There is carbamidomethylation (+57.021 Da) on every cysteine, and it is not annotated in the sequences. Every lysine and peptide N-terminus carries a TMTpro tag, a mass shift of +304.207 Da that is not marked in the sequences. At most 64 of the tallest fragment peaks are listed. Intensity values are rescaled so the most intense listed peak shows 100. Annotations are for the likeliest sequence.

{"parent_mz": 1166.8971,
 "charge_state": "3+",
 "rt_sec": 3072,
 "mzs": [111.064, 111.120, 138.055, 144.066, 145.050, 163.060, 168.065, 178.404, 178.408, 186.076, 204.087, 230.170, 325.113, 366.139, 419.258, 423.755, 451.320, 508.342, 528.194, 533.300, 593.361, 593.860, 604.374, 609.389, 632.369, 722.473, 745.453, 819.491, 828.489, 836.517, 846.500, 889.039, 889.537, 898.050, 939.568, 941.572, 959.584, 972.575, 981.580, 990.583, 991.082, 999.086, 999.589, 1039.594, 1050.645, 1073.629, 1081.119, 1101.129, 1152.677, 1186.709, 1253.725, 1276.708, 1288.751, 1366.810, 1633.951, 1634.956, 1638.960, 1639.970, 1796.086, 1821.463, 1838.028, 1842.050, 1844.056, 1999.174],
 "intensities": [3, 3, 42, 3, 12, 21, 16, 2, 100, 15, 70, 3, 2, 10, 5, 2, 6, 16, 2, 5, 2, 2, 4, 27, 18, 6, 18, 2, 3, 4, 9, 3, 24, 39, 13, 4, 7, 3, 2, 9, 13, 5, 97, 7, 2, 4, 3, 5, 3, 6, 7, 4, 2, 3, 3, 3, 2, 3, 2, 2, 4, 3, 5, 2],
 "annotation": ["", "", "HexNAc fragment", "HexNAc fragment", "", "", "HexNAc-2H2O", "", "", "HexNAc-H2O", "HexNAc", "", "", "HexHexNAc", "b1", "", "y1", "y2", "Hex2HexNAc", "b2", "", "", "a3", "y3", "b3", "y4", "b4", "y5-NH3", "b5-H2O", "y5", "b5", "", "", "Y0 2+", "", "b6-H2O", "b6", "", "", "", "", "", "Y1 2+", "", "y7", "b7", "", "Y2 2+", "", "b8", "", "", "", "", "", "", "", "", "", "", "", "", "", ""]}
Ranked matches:
#1 NNVITLN(+1702.58)ITGK selected as M+1 (confidence 90%)
Molecular formula: C131[13C]14H247N19[15N]4O73; Calculated monoisotopic mass: 3496.6674 Da; Protein match: Beta-galactosidase (GLB1, P16278); Neutral mass: 3497.669 Da (M+1 peak)

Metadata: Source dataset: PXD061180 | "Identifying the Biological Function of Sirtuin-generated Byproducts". Sample from Homo sapiens. Proteolysis: trypsin. Fragment spectra were generated by HCD and measured on Orbitrap Fusion Lumos.